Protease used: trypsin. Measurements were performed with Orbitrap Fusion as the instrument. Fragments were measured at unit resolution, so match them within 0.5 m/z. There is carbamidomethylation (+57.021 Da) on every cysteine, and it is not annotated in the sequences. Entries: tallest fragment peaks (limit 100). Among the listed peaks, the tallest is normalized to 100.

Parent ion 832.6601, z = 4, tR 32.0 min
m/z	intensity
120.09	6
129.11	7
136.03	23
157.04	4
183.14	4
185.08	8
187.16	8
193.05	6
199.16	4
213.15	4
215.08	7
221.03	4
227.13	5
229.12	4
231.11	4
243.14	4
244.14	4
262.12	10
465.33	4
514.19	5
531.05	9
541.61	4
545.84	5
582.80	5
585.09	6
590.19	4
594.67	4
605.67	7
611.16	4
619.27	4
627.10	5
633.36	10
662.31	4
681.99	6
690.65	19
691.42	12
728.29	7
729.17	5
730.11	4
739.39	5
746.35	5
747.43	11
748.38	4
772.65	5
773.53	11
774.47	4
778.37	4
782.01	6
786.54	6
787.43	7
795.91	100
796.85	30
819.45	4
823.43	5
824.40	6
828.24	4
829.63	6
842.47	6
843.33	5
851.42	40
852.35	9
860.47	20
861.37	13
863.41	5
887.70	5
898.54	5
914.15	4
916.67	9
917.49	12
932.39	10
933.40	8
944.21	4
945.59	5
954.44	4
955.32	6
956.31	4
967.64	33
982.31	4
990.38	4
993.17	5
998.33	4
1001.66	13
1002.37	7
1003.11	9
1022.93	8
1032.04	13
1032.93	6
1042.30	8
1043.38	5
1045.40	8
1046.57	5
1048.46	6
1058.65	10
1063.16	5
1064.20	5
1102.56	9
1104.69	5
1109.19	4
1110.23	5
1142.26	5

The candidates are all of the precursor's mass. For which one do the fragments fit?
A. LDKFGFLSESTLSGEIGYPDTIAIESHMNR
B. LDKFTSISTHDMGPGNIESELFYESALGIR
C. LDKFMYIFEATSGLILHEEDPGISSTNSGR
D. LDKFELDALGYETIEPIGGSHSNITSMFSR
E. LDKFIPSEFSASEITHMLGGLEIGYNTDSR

Choice D, LDKFELDALGYETIEPIGGSHSNITSMFSR. Match counts for b and y ions: 5 for A, 8 for B, 10 for C, 30 for D and 10 for E.

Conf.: very high
Annotated peaks:
120.09,imm(F)
136.03,imm(Y)
157.04,y1-H2O+
229.12,b2+
244.14,y2-H2O+
262.12,y2+
531.05,y15+++
633.36,b5+ or b11++
728.29,y6+
746.35,b6+
747.43,y14++
795.91,y15++
824.40,y7-NH3+
851.42,y16-H2O++
860.47,y16++ or b15-H2O++
916.67,y17++
932.39,b8+
967.64,y18++
1003.11,b18++
1045.40,b9+
1046.57,b9+ isotope
1102.56,b10+